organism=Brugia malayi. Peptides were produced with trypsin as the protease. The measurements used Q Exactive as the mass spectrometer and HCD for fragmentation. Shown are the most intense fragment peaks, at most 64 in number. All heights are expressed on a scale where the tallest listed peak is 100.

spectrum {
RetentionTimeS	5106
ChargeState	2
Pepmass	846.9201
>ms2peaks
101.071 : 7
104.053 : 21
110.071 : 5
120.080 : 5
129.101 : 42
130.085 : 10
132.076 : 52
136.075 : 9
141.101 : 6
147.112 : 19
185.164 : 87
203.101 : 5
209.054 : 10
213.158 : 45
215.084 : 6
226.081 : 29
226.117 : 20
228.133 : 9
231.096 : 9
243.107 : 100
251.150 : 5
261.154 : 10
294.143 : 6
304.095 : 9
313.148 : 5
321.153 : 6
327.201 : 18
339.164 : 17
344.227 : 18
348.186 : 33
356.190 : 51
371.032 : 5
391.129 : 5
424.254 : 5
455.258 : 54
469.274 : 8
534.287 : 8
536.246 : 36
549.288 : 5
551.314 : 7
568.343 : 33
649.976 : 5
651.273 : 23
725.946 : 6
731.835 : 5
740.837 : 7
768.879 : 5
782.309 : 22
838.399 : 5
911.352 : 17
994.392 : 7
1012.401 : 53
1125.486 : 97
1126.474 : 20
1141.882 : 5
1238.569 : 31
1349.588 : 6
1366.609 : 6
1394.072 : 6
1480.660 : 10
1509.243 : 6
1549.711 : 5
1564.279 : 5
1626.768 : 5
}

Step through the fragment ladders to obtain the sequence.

Precursor m/z 846.9201 at 2+ works out to 1691.826 Da neutral mass.

y series, reading in from the C-terminus, initial value water plus a proton (19.018):
y1 147.112: +128.094 = K
y2 261.154: +114.042 = N
y3 348.186: +87.032 = S
y5 536.246: +188.060 = possibly G + M, or S + T (order not shown)
y6 651.273: +115.027 = D
y7 782.309: +131.036 = M
y8 911.352: +129.043 = E
y9 1012.401: +101.049 = T
y10 1125.486: +113.085 = L/I
y11 1238.569: +113.083 = L/I
y13 1480.660: +242.091 = possibly N + Q (order not shown)
Whole peptide (MH+) minus the last y ion: 212.17 = an unassigned stretch

With a proton (1.007) as the starting point, the b ladder from the N-terminus reads:
b2 213.158: +212.151 = possibly L/I + V (order not shown)
b3 327.201: +114.043 = N
b4 455.258: +128.057 = Q
b5 568.343: +113.085 = L/I

Sequence with mass gaps: <212.151>NQLLTEMD<188.060>SNK. Mass does not tell L from I, so L stands for either.

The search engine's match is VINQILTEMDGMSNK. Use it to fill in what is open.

- VI: calculated 212.152, observed 212.151
- GM: calculated 188.062, observed 188.060
Calculated mass 1691.822 Da; observed 1691.826 Da.

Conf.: 99%
Assignments: 243.11 internal NQ; 1125.49 y10; 185.16 a2; 455.26 b4; 1012.40 y9; 356.19 internal INQ; 213.16 b2; 129.10 y1-H2O; 536.25 y5; 348.19 y3; 568.34 b5; 1238.57 y11; 651.27 y6; 782.31 y7; 104.05 Imm-M; 147.11 y1; 327.20 b3; 911.35 y8; 261.15 y2; 130.09 y1-NH3; 1480.66 y13; 304.10 internal MDG; 228.13 internal IN; 231.10 internal TE; 469.27 internal INQI; 551.31 b5-NH3; 994.39 y9-H2O; 740.84 y13²⁺; 101.07 Imm-Q; 1349.59 y12-NH3; 838.40 precursor-NH3²⁺; 731.84 y13-H2O²⁺; 391.13 internal DGMS; 203.10 internal TE-CO